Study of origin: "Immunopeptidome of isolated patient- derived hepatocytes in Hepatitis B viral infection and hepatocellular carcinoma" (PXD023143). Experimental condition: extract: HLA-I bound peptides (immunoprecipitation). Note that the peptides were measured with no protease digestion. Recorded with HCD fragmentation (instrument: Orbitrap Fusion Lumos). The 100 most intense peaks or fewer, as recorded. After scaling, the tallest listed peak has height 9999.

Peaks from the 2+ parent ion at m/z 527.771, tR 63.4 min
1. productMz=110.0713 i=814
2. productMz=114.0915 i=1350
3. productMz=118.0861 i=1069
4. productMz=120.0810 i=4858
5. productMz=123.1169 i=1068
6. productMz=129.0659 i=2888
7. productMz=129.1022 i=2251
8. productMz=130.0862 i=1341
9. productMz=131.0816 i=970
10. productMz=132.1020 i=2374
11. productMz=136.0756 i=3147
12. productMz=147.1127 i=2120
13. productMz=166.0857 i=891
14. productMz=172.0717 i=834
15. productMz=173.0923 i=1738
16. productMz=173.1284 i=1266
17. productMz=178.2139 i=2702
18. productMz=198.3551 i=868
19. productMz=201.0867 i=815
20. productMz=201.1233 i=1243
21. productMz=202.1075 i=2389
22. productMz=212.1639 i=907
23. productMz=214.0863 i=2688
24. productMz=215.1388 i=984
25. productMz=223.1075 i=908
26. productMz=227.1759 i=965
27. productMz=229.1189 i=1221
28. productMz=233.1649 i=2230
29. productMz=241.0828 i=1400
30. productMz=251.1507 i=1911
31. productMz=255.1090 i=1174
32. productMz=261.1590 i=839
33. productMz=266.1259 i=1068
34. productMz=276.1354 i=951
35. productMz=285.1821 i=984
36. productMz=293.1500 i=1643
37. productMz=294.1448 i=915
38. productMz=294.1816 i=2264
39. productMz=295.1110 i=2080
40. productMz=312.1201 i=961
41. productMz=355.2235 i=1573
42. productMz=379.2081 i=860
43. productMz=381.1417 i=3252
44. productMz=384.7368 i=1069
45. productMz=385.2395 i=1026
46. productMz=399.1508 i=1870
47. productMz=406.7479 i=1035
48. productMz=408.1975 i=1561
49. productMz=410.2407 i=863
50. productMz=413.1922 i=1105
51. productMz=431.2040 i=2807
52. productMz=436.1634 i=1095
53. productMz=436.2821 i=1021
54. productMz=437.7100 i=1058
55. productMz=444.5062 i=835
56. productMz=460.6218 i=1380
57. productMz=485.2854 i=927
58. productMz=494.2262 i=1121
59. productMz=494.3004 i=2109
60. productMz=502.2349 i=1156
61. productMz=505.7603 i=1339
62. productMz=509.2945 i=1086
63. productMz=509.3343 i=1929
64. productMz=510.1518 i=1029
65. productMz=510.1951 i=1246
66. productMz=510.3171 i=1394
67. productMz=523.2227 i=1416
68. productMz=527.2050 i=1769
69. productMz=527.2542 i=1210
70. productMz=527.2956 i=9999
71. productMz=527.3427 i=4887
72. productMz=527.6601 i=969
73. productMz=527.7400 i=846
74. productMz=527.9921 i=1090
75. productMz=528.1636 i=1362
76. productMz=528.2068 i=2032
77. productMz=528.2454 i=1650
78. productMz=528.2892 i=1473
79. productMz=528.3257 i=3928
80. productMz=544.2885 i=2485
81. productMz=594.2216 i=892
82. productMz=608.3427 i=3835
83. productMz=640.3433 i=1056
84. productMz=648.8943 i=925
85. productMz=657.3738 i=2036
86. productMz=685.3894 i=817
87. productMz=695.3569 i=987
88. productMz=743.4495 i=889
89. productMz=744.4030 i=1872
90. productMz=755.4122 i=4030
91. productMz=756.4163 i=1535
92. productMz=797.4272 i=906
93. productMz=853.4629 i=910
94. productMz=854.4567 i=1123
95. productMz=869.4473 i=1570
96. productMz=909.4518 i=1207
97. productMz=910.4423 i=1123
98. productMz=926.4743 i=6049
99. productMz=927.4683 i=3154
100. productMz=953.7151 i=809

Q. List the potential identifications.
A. GAGNFNSLFK
Confidence: 0.99
Alternative assignments: nothing close

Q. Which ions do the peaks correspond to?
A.
926.4743 → y8
120.0810 → imm F
755.4122 → y6
608.3427 → y5
129.0659 → b2
294.1816 → y2
129.1022 → y1-H2O
147.1127 → y1
494.3004 → y4
869.4473 → y7
756.4163 → y6 M+1
130.0862 → y1-NH3
909.4518 → y8-NH3

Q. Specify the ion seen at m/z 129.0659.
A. Ion: b2. m/z: 129.0659. Corresponds to the first 2 residues (GA), charge 1+.

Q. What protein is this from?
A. 4-hydroxyphenylpyruvate dioxygenase (HPD, P32754), residues 360 to 369.